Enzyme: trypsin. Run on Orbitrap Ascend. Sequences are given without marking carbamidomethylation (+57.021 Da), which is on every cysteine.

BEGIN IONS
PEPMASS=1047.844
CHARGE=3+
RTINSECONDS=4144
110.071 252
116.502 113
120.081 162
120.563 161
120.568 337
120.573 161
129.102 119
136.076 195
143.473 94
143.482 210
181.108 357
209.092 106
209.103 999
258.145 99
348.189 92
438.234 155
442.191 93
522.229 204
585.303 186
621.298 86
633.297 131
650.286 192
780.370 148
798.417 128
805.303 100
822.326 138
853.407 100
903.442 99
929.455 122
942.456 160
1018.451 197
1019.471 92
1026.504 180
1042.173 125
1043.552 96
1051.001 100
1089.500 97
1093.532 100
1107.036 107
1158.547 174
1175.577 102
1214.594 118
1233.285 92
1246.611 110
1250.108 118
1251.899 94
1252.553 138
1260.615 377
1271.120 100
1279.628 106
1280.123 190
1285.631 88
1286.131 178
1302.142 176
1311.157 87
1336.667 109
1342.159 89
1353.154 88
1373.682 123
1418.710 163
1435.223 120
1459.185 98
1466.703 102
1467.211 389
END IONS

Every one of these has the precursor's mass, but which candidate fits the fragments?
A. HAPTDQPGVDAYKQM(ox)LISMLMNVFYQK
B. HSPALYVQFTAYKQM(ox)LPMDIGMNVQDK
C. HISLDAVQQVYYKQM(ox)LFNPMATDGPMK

A = HAPTDQPGVDAYKQM(ox)LISMLMNVFYQK. How many b and y ions match? 17 for A, 2 for B and 0 for C.

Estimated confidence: 0.99
Marked peaks:
209.103: b2
1467.211: y25^2
1260.615: y10
181.108: a2
110.071: imm(H)
522.229: b5
1018.451: b10
136.076: imm(Y)
650.286: b6
585.303: y4
1302.142: y22-17^2
1418.710: y24^2
120.081: imm(F)
438.234: y3
1252.553: b12
798.417: y6
1042.173: p-17^3
1373.682: y11
929.455: y7
1435.223: y25-64^2
129.102: y1-18
1246.611: y21^2
1107.036: b20^2
903.442: b9
258.145: y2-17
1089.500: b11
442.191: int PTDQ